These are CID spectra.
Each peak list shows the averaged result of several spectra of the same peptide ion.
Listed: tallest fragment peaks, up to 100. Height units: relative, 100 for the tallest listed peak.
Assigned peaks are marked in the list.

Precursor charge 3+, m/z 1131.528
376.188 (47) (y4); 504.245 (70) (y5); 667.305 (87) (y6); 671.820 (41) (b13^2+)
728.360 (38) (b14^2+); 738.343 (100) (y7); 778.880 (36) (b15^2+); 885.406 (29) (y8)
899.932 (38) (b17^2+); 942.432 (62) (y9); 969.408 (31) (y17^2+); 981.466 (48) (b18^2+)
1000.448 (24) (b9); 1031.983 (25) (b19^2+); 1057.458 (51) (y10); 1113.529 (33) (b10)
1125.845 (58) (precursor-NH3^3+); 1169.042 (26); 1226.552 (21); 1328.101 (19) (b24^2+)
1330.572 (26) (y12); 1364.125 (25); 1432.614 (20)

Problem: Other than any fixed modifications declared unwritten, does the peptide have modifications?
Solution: Yes, it bears carbamidomethylation on C20.

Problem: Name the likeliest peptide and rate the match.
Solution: ATMEHVMTVLSAAITNQYTC(+57.02)LDGFAYQSGGR
Est. probability: 99%

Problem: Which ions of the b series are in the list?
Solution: b9, b10, b13, b14, b15, b17, b18, b19 and b24.

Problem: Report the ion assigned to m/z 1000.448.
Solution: Assignment for m/z 1000.448: b9, i.e. the first 9 residues (ATMEHVMTV), charge 1+.

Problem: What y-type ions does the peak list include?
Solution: y4, y5, y6, y7, y8, y9, y10, y12 and y17.

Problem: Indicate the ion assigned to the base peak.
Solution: The signal at m/z 738.343 is annotated y7: the last 7 residues (AYQSGGR), charge 1+.